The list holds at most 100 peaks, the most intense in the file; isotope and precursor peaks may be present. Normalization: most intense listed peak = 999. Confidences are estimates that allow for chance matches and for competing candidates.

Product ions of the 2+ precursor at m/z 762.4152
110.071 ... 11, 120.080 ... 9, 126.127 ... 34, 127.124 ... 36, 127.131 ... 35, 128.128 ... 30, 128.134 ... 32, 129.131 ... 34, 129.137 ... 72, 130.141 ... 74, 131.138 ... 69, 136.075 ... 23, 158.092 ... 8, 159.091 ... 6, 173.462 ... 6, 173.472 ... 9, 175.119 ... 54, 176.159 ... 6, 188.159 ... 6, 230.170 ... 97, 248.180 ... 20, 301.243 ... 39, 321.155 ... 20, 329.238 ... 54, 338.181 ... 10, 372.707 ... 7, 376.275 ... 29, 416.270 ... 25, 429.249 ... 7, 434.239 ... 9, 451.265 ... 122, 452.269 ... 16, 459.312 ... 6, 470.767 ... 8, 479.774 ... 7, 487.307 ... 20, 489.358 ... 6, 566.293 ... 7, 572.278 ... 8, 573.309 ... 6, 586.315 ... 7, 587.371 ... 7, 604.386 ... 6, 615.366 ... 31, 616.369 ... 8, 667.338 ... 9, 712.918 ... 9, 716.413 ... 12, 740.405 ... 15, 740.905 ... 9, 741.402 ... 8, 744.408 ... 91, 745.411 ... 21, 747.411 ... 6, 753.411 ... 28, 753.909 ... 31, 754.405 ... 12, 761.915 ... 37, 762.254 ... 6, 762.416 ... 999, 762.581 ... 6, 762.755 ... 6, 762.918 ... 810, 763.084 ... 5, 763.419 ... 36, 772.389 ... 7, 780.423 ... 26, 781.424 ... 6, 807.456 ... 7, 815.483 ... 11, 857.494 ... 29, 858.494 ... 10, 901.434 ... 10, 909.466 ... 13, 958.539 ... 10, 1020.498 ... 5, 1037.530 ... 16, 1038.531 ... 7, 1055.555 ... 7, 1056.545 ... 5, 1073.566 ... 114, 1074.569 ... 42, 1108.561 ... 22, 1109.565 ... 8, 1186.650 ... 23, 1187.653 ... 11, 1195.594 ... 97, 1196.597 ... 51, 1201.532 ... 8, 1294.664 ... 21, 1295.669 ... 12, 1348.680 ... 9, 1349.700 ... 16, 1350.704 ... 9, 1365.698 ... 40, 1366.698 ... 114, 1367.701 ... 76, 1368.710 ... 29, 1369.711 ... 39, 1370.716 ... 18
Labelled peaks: 126.127 reporter, 127.124 reporter, 127.131 reporter, 128.128 reporter, 128.134 reporter, 129.131 reporter, 129.137 reporter, 130.141 reporter, 131.138 reporter, 136.075 imm Y, 158.092 y1-NH3+, 175.119 y1+, 230.170 whole tag, 301.243 a1+, 321.155 y2-NH3+, 329.238 b1+, 338.181 y2+, 416.270 b2+, 434.239 y3-NH3+, 451.265 y3+, 452.269 y3+ isotope, 459.312 a3+, 487.307 b3+, 566.293 y4+, 587.371 a4+, 615.366 b4+, 616.369 b4+ isotope, 667.338 y5+, 716.413 a5+, 744.408 b5+, 745.411 b5+ isotope, 753.411 parent-H2O++, 753.909 parent-NH3++, 754.405 parent-NH3++ isotope, 762.416 parent++, 762.918 parent++ isotope, 763.419 parent++ 2nd isotope, 780.423 y6+, 781.424 y6+ isotope, 857.494 b6+, 858.494 b6+ isotope, 909.466 y7+, 958.539 b7+, 1020.498 y8-NH3+, 1037.530 y8+, 1038.531 y8+ isotope, 1055.555 b8-H2O+, 1056.545 b8-NH3+, 1073.566 b8+, 1074.569 b8+ isotope, 1108.561 y9+, 1109.565 y9+ isotope, 1186.650 b9+, 1187.653 b9+ isotope, 1195.594 y10+, 1196.597 y10+ isotope
Putative peptide: [TMT6plex]-VSAQEITDLYR (confidence 99%)
Mods: a TMT 6/10/11-plex tag on the N-terminus
Formula: C64[13C]4H111N16[15N]O22
Calculated mass: 1522.8194 Da
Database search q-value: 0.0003
Organism: Chaetomium thermophilum
Neutral mass: 1522.816 Da
Residues the ladder does not order: none

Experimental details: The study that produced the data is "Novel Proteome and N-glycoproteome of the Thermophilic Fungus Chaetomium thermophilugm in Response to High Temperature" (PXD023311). The sample originates from Thermochaetoides thermophila. Sample details: strain: CGMCC 3.17990; material: mycelium; medium: CCM medium; time: 3 days growth; temperature: 30, 50 and 55 °C mixed in one TMT set; fraction: 18. The protease used was trypsin. The instrument in this experiment was Q Exactive Plus; ions were fragmented by HCD.